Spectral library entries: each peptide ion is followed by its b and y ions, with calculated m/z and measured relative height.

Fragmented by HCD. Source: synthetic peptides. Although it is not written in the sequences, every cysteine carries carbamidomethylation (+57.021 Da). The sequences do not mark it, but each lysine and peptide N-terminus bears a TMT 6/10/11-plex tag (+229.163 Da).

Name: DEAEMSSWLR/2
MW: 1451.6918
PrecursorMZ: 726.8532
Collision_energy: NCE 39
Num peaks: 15
175.1190 100 y1
288.2030 10 y2
345.1971 50 b1
474.2397 29 b2
545.2769 21 b3
561.3143 8 y4
648.3464 8 y5
674.3195 58 b4
779.3868 25 y6
805.3599 25 b5
892.3920 23 b6
908.4294 8 y7
979.4240 48 b7
1108.5092 25 y9
1165.5033 8 b8

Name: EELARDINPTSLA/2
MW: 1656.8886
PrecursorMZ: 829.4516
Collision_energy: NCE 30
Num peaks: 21
203.1390 6 y2
290.1711 3 y3
359.2128 12 b1
472.2560 24 b6++
488.2715 37 y5
528.7980 7 b7++
585.8195 38 b8++
601.3395 5 b3
602.3144 3 y6
634.3458 16 b9++
672.3766 4 b4
684.8697 40 b10++
728.3857 100 b11++
784.9277 88 b12++
943.5046 15 b6
1056.5887 5 b7
1057.5636 7 y10
1170.6477 38 y11
1299.6903 6 y12
1368.7321 5 b10
1455.7640 3 b11

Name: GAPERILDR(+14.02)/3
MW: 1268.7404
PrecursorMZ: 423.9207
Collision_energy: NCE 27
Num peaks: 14
189.1346 100 y1
209.1264 2 y3++
287.1917 2 b1
304.1616 8 y2
343.7190 25 y5++
358.2288 36 b2
370.7163 14 b5++
408.2403 4 y6++
417.2456 18 y3
427.2583 3 b6++
483.8003 3 b7++
530.3297 19 y4
541.3138 90 b8++
584.3242 19 b4

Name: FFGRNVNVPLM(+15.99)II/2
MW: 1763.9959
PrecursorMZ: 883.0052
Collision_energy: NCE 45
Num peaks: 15
132.1019 4 y1
245.1860 5 y2
377.2386 26 b1
475.7741 11 b6++
524.3070 15 b2
532.7956 100 b7++
581.3285 21 b3
582.3298 37 b8++
630.8561 51 b9++
687.3982 23 b10++
737.4296 11 b4
851.4725 5 b5
950.5410 4 b6
1064.5839 32 b7
1163.6523 8 b8

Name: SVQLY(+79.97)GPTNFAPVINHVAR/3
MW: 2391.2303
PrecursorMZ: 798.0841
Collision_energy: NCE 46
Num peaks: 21
175.1190 15 y1
241.6453 1 y4++
246.1561 7 y2
317.2022 29 b1
345.2245 6 y3
355.2088 2 y6++
404.7430 1 y7++
416.2707 42 b2
482.2834 9 y4
544.3292 100 b3
562.3222 4 y10++
596.3263 12 y5
657.4133 53 b4
709.4104 14 y6
808.4788 5 y7
900.4429 23 b5
905.5316 34 y8
957.4644 19 b6
976.5687 9 y9
1123.6371 3 y10
1237.6801 1 y11

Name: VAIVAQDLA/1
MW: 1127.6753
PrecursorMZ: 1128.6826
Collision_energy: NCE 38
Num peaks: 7
329.2386 41 b1
400.2757 100 b2
513.3598 78 b3
612.4282 36 b4
683.4653 13 b5
811.5239 3 b6
926.5508 10 b7

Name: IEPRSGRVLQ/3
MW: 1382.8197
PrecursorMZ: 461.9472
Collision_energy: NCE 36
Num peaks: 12
147.0764 11 y1
260.1605 3 y2
343.2543 28 b1
363.2290 2 b4++
408.2459 2 y7++
435.2558 2 b6++
456.7723 100 y8++
472.2969 68 b2
513.3063 3 b7++
521.2936 2 y9++
572.3515 5 y5
659.3835 21 y6

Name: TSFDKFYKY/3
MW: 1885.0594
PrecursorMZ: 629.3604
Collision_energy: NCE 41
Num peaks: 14
331.2179 27 b1
418.2499 22 b2
519.3052 14 b5++
539.3391 39 y2
565.3184 14 b3
592.8394 13 b6++
603.8680 51 y5++
661.3815 7 y6++
674.3711 8 b7++
680.3453 100 b4
702.4024 36 y3
734.9156 5 y7++
778.4317 19 y8++
849.4708 29 y4

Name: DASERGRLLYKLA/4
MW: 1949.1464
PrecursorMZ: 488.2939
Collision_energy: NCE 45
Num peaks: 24
203.1390 23 y2
334.5157 28 b7+++
345.1971 100 b1
372.2104 5 b8+++
394.7086 13 b5++
409.9051 3 b9+++
416.2343 37 b2
423.2194 4 b6++
440.2889 9 y9+++
464.2595 7 b10+++
501.2699 6 b7++
503.2663 25 b3
512.3137 13 y11+++
535.9928 32 y12+++
581.8791 12 y8++
583.3455 4 b11+++
614.3540 4 b9++
632.3089 15 b4
695.8857 37 b10++
723.4603 13 y4
724.4510 9 y10++
836.5443 4 y5
845.4315 3 b6
1390.7640 4 b10

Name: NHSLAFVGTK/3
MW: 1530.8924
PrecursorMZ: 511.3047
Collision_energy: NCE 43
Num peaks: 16
241.1397 46 b2++
284.6557 100 b3++
341.1977 36 b4++
344.2131 24 b1
376.2757 26 y1
376.7163 32 b5++
477.3234 14 y2
481.2720 28 b2
534.3448 67 y3
568.3041 28 b3
633.4133 16 y4
681.3881 11 b4
752.4252 12 b5
780.4817 4 y5
851.5188 2 y6
899.4937 2 b6

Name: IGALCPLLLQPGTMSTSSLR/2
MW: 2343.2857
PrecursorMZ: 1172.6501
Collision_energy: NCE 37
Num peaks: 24
175.1190 30 y1
288.2030 4 y2
343.2543 49 b1
400.2757 41 b2
462.2671 6 y4
471.3128 100 b3
563.3148 7 y5
584.3969 77 b4
650.3468 7 y6
744.4276 86 b5
781.3873 8 y7
882.4349 5 y8
939.4564 5 y9
954.5644 39 b7
1036.5092 74 y10
1067.6484 34 b8
1164.5677 25 y11
1180.7325 22 b9
1277.6519 23 y12
1308.7911 17 b10
1390.7358 13 y13
1503.8199 5 y14
1600.8727 27 y15
1760.9033 7 y16

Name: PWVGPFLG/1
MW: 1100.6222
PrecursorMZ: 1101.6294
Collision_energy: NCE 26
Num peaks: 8
433.2445 2 y4
490.2660 1 y5
513.3023 39 b2
612.3707 100 b3
669.3922 55 b4
766.4449 2 b5
913.5134 22 b6
1026.5974 47 b7

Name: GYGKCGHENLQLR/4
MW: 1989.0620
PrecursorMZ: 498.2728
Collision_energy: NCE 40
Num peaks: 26
175.1190 55 y1
287.1917 5 b1
288.2030 11 y2
322.1979 1 y5++
406.8867 11 b7+++
416.2616 16 y3
432.7708 36 b4++
449.9008 11 b8+++
450.2550 15 b2
487.9152 12 b9+++
507.2765 7 b3
512.7861 40 b5++
514.2787 2 y11+++
525.6099 4 b10+++
529.3456 19 y4
541.2969 100 b6++
605.9907 3 b12+++
609.8264 15 b7++
643.3886 37 y5
674.3477 3 b8++
731.3691 6 b9++
772.4312 40 y6
852.4461 2 y12++
909.4901 5 y7
966.5115 4 y8
1126.5422 2 y9

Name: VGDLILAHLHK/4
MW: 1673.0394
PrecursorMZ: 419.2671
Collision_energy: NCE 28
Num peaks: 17
257.1710 3 y2++
313.7130 4 y3++
316.5378 5 y6+++
329.2386 2 b1
354.2325 2 y7+++
376.2757 15 y1
382.2425 26 y4++
386.2601 4 b2
417.7610 34 y5++
474.3030 100 y6++
501.2870 73 b3
513.3347 38 y2
530.8451 23 y7++
587.3871 2 y8++
614.3711 66 b4
626.4187 16 y3
727.4551 10 b5